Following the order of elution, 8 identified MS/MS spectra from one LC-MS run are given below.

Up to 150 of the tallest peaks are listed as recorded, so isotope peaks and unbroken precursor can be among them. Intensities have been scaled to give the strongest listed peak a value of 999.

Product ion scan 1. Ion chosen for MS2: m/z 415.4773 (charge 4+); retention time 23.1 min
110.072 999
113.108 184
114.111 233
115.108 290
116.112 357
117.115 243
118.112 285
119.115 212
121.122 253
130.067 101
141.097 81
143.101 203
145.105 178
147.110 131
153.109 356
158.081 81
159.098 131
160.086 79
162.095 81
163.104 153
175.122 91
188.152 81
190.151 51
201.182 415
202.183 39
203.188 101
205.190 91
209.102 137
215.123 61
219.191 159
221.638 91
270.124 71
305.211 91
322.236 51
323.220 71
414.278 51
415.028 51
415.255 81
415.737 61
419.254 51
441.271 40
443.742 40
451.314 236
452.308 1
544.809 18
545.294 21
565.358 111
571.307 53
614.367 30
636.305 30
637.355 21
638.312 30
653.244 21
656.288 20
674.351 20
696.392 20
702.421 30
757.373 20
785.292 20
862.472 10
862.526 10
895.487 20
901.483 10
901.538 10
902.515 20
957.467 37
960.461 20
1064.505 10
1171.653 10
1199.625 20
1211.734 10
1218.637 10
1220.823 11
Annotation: [(110.072, "imm. H"), (116.112, "tag reporter"), (115.108, "tag reporter"), (118.112, "tag reporter"), (121.122, "tag reporter"), (117.115, "tag reporter"), (451.314, "y1"), (114.111, "tag reporter"), (119.115, "tag reporter"), (113.108, "tag reporter"), (565.358, "y2"), (221.638, "b1 2+"), (305.211, "tag ion"), (571.307, "b2"), (957.467, "b5"), (702.421, "y3"), (902.515, "y5"), (1199.625, "y7-H2O")]
Peptide: [iTRAQ8plex]-HEWEAHNK[iTRAQ8plex]
Assignment confidence: very strong

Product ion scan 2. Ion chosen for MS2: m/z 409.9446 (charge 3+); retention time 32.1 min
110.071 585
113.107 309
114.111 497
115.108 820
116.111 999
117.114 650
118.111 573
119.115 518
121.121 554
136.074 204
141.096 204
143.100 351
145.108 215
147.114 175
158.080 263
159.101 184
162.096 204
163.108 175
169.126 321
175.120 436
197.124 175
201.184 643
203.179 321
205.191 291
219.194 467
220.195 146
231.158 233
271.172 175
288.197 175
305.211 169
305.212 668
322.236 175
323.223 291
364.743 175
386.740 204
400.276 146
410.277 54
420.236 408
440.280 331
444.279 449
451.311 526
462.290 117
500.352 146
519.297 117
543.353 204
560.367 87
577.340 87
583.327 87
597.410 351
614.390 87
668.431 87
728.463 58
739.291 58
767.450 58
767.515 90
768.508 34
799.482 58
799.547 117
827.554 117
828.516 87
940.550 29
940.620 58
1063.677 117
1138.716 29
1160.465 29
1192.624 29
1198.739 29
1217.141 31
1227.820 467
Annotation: [(116.111, "tag reporter"), (115.108, "tag reporter"), (305.212, "tag ion"), (117.114, "tag reporter"), (118.111, "tag reporter"), (121.121, "tag reporter"), (119.115, "tag reporter"), (114.111, "tag reporter"), (1227.820, "precursor"), (175.120, "y1"), (597.410, "y5"), (113.107, "tag reporter"), (231.158, "b1 2+"), (543.353, "b2-NH3"), (271.172, "y2-NH3"), (364.743, "b4 2+"), (500.352, "y4"), (799.547, "a5"), (827.554, "b5"), (767.515, "y7"), (614.390, "b3-NH3"), (728.463, "b4"), (940.620, "b6")]
Peptide: [iTRAQ8plex]-RVAPVLIR
Assignment confidence: very strong

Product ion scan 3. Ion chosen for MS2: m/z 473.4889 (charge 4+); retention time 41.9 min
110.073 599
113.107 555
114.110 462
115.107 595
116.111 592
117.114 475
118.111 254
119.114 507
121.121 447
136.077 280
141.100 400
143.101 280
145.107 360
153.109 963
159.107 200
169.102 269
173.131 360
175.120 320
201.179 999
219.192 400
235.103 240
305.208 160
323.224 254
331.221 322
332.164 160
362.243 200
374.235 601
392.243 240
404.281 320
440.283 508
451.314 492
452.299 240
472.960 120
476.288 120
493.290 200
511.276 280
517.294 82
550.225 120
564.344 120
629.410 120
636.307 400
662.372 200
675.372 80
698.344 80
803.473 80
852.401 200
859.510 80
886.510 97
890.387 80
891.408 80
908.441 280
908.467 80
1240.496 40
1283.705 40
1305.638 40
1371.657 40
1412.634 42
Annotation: [(115.107, "tag reporter"), (116.111, "tag reporter"), (113.107, "tag reporter"), (119.114, "tag reporter"), (117.114, "tag reporter"), (114.110, "tag reporter"), (121.121, "tag reporter"), (636.307, "b3"), (331.221, "y2"), (175.120, "y1"), (136.077, "imm. Y"), (511.276, "y8 2+"), (908.441, "y7"), (118.111, "tag reporter"), (392.243, "b1"), (493.290, "a2"), (852.401, "b5-H2O"), (891.408, "y7-NH3")]
Peptide: [iTRAQ8plex]-SEDFSLPAYMDRR
Assignment confidence: very strong

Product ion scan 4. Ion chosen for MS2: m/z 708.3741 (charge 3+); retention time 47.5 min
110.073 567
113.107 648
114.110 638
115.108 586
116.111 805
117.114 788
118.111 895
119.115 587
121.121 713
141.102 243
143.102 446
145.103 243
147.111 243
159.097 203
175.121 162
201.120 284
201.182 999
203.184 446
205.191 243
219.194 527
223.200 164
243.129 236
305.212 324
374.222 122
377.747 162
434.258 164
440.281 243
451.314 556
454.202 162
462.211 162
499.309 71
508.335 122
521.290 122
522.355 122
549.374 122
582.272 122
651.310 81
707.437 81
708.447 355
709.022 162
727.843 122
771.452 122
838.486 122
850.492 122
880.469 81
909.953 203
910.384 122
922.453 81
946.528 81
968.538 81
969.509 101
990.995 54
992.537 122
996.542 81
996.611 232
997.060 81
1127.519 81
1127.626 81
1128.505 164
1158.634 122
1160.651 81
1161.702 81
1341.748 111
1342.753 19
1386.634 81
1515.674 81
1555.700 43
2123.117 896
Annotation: [(2123.117, "precursor"), (118.111, "tag reporter"), (116.111, "tag reporter"), (117.114, "tag reporter"), (121.121, "tag reporter"), (113.107, "tag reporter"), (114.110, "tag reporter"), (119.115, "tag reporter"), (115.108, "tag reporter"), (451.314, "y1"), (305.212, "tag ion"), (996.611, "y5"), (377.747, "y3 2+"), (454.202, "b1"), (582.272, "b2"), (1341.748, "y8"), (1127.519, "b7"), (1342.753, "y8 isotope")]
Peptide: [iTRAQ8plex]-C[Methylthio]QSLTEDLEFRK[iTRAQ8plex]
Assignment confidence: strong

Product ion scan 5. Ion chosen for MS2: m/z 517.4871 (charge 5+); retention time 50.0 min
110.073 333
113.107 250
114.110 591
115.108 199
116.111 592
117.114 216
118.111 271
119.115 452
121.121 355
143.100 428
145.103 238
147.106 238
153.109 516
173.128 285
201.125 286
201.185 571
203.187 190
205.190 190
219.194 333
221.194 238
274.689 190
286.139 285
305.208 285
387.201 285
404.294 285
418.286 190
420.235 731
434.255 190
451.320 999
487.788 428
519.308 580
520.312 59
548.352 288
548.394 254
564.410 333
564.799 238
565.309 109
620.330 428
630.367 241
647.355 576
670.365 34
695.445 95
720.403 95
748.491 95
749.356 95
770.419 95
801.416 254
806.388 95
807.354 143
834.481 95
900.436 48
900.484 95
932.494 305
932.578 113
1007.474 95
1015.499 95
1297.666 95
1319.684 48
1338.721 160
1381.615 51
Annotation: [(451.320, "y1"), (420.235, "b1"), (116.111, "tag reporter"), (114.110, "tag reporter"), (519.308, "b2"), (647.355, "b3"), (119.115, "tag reporter"), (620.330, "y8 2+"), (121.121, "tag reporter"), (932.494, "b6"), (286.139, "IGD internal"), (118.111, "tag reporter"), (113.107, "tag reporter"), (117.114, "tag reporter"), (115.108, "tag reporter"), (1338.721, "y9"), (748.491, "y4"), (520.312, "b2 isotope")]
Peptide: [iTRAQ8plex]-DVQIGDIVTVGEC[Methylthio]RPLSK[iTRAQ8plex]
Assignment confidence: strong

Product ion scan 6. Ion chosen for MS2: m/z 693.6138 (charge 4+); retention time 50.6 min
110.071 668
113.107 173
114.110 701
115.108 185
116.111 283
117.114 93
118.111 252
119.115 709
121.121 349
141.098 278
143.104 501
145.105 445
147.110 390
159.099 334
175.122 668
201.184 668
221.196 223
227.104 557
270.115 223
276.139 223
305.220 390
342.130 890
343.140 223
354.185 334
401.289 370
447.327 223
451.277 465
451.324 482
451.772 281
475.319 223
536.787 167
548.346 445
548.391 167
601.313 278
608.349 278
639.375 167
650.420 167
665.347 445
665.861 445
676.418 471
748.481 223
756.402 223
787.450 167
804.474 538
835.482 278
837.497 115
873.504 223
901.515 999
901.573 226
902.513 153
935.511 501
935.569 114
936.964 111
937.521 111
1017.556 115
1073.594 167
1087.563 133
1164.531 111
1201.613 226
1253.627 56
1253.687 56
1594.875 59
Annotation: [(901.515, "y8"), (342.130, "PED internal"), (119.115, "tag reporter"), (114.110, "tag reporter"), (110.071, "imm. H"), (175.122, "y1"), (804.474, "y7"), (935.511, "b6"), (676.418, "y5"), (548.346, "y4"), (665.347, "b9 2+"), (401.289, "y3"), (121.121, "tag reporter"), (116.111, "tag reporter"), (601.313, "b8 2+"), (118.111, "tag reporter"), (1201.613, "b8"), (447.327, "a2"), (475.319, "b2"), (756.402, "b11-H2O 2+"), (115.108, "tag reporter"), (113.107, "tag reporter"), (787.450, "y7-NH3"), (536.787, "b7 2+"), (902.513, "y8 isotope"), (117.114, "tag reporter")]
Peptide: [iTRAQ8plex]-GLTMLDHEQVTPEDPGAQFLIR
Assignment confidence: very strong

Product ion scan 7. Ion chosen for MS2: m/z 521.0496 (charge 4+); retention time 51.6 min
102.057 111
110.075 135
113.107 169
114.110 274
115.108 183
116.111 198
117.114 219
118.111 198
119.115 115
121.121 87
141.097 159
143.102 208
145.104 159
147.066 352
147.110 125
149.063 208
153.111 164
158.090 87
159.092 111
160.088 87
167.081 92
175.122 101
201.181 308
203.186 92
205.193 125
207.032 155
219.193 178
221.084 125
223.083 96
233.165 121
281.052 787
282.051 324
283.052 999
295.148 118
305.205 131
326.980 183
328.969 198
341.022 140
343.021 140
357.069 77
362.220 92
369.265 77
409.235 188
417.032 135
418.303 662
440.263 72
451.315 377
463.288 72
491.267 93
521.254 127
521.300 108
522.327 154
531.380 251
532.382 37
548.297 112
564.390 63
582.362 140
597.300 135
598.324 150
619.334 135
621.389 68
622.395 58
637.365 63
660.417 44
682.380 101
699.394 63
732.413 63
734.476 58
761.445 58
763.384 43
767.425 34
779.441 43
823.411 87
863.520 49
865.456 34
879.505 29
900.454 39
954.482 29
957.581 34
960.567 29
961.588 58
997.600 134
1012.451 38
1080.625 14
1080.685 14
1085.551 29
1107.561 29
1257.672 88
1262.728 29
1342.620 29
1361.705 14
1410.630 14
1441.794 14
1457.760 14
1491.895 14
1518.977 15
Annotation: [(114.110, "tag reporter"), (117.114, "tag reporter"), (116.111, "tag reporter"), (118.111, "tag reporter"), (409.235, "y3"), (115.108, "tag reporter"), (113.107, "tag reporter"), (110.075, "imm. H"), (619.334, "b3"), (295.148, "y2-NH3"), (119.115, "tag reporter"), (102.057, "imm. E"), (175.122, "y1"), (491.267, "b2"), (158.090, "y1-NH3"), (121.121, "tag reporter"), (463.288, "a2"), (621.389, "y5"), (732.413, "b4"), (734.476, "y6"), (863.520, "y7"), (879.505, "b5"), (960.567, "y8")]
Peptide: [iTRAQ8plex]-GEQLFLEPELVIPHR
Assignment confidence: strong

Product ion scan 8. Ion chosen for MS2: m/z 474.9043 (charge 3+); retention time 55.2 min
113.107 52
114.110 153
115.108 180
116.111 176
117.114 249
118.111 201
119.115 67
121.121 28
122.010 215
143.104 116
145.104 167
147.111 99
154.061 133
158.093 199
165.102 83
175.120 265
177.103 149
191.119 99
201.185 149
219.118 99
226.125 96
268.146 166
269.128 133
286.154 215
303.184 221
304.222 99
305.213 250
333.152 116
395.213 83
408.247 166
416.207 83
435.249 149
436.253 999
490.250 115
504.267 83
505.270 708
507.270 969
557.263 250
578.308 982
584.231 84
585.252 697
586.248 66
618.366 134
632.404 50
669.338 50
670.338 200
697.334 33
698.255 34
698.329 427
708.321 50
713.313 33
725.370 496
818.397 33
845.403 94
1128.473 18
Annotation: [(436.253, "b1"), (578.308, "y5"), (507.270, "y4"), (585.252, "b2"), (725.370, "y6"), (698.329, "b3"), (175.120, "y1"), (305.213, "tag ion"), (557.263, "a2"), (117.114, "tag reporter"), (303.184, "y2"), (286.154, "y2-NH3"), (118.111, "tag reporter"), (670.338, "a3"), (158.093, "y1-NH3"), (115.108, "tag reporter"), (116.111, "tag reporter"), (114.110, "tag reporter"), (490.250, "y4-NH3"), (845.403, "b4"), (119.115, "tag reporter"), (113.107, "tag reporter"), (121.121, "tag reporter")]
Peptide: [iTRAQ8plex]-MC[Methylthio]LFAGFQR
Assignment confidence: very strong

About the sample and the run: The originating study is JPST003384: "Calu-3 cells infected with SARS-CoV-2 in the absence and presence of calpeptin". The sample under study is from Homo sapiens. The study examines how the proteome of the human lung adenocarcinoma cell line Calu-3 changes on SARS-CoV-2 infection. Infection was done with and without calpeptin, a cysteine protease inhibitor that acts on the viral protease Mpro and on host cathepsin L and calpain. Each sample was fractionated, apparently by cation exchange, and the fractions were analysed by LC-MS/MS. Conditions of this sample: strain: Calu-3; material: cells. Protease used: trypsin. Run on TripleTOF 5600.